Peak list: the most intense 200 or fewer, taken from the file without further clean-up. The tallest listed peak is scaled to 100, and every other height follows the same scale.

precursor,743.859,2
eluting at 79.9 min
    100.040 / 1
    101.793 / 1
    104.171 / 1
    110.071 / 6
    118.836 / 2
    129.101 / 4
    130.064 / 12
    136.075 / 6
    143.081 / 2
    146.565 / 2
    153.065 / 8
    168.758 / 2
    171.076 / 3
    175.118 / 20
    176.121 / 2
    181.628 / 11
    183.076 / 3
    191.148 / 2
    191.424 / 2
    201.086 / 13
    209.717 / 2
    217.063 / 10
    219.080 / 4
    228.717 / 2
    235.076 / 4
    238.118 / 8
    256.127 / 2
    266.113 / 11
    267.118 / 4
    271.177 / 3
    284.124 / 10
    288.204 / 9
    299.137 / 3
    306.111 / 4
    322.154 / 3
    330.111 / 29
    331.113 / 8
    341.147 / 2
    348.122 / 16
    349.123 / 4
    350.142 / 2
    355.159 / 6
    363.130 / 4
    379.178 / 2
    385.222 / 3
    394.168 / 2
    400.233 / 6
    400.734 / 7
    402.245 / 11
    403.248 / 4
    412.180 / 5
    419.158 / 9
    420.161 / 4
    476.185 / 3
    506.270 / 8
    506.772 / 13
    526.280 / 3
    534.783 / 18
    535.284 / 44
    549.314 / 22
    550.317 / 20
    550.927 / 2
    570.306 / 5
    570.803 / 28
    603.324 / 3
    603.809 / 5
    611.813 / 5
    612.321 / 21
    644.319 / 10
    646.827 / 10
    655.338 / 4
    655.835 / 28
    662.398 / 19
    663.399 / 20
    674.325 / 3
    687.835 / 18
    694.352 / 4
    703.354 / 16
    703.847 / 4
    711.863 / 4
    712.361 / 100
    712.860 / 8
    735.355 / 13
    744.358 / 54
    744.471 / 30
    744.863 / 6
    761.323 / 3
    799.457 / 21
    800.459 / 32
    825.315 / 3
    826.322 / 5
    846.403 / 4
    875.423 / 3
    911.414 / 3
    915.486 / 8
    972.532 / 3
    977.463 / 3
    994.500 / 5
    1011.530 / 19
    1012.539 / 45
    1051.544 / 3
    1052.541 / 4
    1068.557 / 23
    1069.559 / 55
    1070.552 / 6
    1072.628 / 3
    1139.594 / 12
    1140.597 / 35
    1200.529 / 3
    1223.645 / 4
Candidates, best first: {"(+42.01)-ASM(+15.99)AGPDHLFNLR": "firm, 99%"}
Mods: acetylation on the N-terminus and oxidation on M3 | Chemical formula: C64H99N19O20S | Explained intensity: 30% | Protein: Coatomer subunit epsilon-1 (At1g30630, Q9SA78) | Location: 2-14 | Protein's organism: Arabidopsis thaliana | Measured neutral mass: 1485.703 Da | Residues whose order the peaks leave open: A1-S2, P6-D7
Peak identities: y1 = 175.12 | y2 = 288.20 | y3 = 402.25 | y4 = 549.31 | y5 = 662.40 | y6 = 799.46 | y6²⁺ = 400.23 | y8 = 1011.53 | y8²⁺ = 506.27 | y9 = 1068.56 | y9²⁺ = 534.78 | y10 = 1139.59 | y10²⁺ = 570.31 | b2 = 201.09 | b3 = 348.12 | b4 = 419.16 | b5 = 476.19 | b8 = 825.32 | y2-NH3 = 271.18 | y3-NH3 = 385.22 | y8-NH3 = 994.50 | b2-H2O = 183.08 | b3-CH4SO = 284.12 | b3-H2O = 330.11 | b4-CH4SO = 355.16 | b5-CH4SO = 412.18 | b8-CH4SO = 761.32 | precursor-CH4SO²⁺ = 711.86 | internal SM(+15.99)A = 306.11 | internal AGPD = 341.15 | internal SM(+15.99)AG = 363.13 | imm(H) = 110.07 | y1 iso1 = 176.12 | b3-H2O iso1 = 331.11 | b3 iso1 = 349.12 | y3 iso1 = 403.25 | b4 iso1 = 420.16

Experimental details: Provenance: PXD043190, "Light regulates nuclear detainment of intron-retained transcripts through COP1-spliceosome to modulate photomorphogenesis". The specimen is from Arabidopsis thaliana. Recorded for this sample: genotype: DCS3 overexpression (HA tag); treatment: immunoprecipitation bait DCS3 (HA tag). Cleavage enzyme: trypsin. MS2 spectra: HCD, acquired on Orbitrap Fusion.